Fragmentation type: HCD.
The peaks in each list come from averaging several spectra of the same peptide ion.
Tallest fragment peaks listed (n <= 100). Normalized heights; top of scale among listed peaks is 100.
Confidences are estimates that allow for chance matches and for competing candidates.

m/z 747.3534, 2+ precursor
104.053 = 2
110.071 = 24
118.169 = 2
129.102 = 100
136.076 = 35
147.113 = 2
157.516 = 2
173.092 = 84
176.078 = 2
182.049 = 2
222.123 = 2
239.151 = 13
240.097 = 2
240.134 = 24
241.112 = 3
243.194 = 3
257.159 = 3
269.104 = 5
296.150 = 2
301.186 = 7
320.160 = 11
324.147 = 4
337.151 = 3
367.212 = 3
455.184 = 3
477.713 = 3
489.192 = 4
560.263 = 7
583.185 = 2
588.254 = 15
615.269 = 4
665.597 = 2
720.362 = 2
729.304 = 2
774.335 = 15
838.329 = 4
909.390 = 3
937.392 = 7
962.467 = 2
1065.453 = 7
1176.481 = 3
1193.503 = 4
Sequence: VGYMHWYQQKPG [99%]
PTMs: none | Calculated monoisotopic mass: 1492.6922 Da | Intensity explained: 83% | Order taken from the database: V1-Y3, M4-H5, P11-G12
Fragment assignments: 173.092 -> y2; 301.186 -> y3; 720.362 -> y6; 320.160 -> b3; 588.254 -> b5; 774.335 -> b6; 937.392 -> b7; 1065.453 -> b8; 1193.503 -> b9; 1176.481 -> b9-NH3; 129.102 -> a2; 560.263 -> a5; 909.390 -> a7; 241.112 -> int. MH-CO; 257.159 -> int. QK; 269.104 -> int. MH; 296.150 -> int. HW-CO; 324.147 -> int. HW; 455.184 -> int. MHW; 489.192 -> int. GYMH; 615.269 -> int. HWYQ; 104.053 -> immonium M; 110.071 -> immonium H; 136.076 -> immonium Y